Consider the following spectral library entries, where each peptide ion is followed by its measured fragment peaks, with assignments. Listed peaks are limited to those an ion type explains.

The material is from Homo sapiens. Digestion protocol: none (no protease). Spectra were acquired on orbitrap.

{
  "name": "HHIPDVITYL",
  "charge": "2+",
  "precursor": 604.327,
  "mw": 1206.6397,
  "mz": [86.10,110.07,132.10,136.08,237.12,265.12,275.13,295.17,300.65,370.20,388.21,600.29,671.36,699.36,784.45,812.44,895.48,913.49],
  "intensity": [27,4,6,75,25,18,16,34,6,26,31,13,3,65,5,24,100,39],
  "assignment": ["imm(L/I)","imm(H)","y1","imm(Y)","internal-TY-28","internal-TY","b2","y2","b5^2+","b3-18","b3","b5","a6","b6","a7","b7","b8-18","b8"]
}
Confidence: 99%

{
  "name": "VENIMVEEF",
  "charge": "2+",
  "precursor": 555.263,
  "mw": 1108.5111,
  "mz": [120.08,166.09,200.14,201.12,226.08,228.14,229.12,231.10,241.08,244.09,259.09,277.12,339.17,343.16,357.18,359.18,360.16,428.25,456.25,488.22,570.26,587.29],
  "intensity": [100,92,18,18,5,12,32,9,8,11,9,41,6,46,13,7,7,15,17,5,7,8],
  "assignment": ["imm(F)","y1","internal-NI-28","a2","internal-EN-18","internal-NI","b2","internal-EE-28","internal-EE-18","internal-EN","internal-EE","y2-18","internal-ENI-18","b3","internal-ENI","internal-NIM","internal-MVE","a4","b4","internal-ENIM","b5-17","b5"]
}
Confidence: 99%

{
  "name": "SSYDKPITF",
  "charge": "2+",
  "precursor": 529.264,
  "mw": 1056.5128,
  "mz": [120.08,136.08,147.08,166.09,175.07,267.13,312.19,477.27],
  "intensity": [76,100,25,36,10,19,7,11],
  "assignment": ["imm(F)","imm(Y)","a2","y1","b2","y2","internal-PIT","y4"]
}
Confidence: 95%

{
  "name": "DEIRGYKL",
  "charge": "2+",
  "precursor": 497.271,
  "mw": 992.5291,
  "mz": [132.10,136.08,217.08,245.08,260.20,490.28,505.29,514.26,543.29,571.28,636.39,706.35,734.35,749.47,862.45],
  "intensity": [13,17,36,25,6,5,12,10,6,19,13,100,40,19,34],
  "assignment": ["y1","imm(Y)","a2","b2","y2","internal-IRGY","internal-RGYK","b4","a5","b5","y5","a6","b6","y6","b7"]
}
Confidence: 99%